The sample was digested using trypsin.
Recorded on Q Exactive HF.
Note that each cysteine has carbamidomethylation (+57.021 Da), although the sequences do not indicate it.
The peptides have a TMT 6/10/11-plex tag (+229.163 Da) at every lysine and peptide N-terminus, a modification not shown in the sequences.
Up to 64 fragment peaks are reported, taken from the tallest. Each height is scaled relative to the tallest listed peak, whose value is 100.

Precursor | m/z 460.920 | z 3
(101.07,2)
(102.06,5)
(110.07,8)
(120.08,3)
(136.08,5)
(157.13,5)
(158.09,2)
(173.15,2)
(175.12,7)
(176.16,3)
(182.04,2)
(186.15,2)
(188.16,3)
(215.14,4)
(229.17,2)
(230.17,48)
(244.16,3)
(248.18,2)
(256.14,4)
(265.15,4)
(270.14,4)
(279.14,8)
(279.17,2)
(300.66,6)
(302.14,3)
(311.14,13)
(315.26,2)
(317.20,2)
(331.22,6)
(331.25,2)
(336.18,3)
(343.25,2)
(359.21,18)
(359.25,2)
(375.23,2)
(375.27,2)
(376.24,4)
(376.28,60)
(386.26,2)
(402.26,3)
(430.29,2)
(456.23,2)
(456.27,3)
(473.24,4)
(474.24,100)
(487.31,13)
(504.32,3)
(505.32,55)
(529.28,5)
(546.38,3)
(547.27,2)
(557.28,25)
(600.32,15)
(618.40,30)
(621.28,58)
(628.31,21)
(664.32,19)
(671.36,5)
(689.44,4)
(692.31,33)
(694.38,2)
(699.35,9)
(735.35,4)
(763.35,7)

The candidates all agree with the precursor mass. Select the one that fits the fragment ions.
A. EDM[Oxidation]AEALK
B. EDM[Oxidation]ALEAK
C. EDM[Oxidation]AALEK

Choice C (EDM[Oxidation]AALEK).

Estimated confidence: confident
Matched peaks: 102.06 = imm E, 230.17 = intact tag, 244.16 = y2-H2O(2+), 331.22 = a1, 359.21 = b1, 359.25 = y1-NH3, 376.28 = y1, 456.23 = b2-H2O, 474.24 = b2, 487.31 = y2-H2O, 505.32 = y2, 557.28 = b3-CH4SO, 618.40 = y3, 621.28 = b3, 628.31 = b4-CH4SO, 664.32 = a4, 689.44 = y4, 692.31 = b4, 699.35 = b5-CH4SO, 735.35 = a5, 763.35 = b5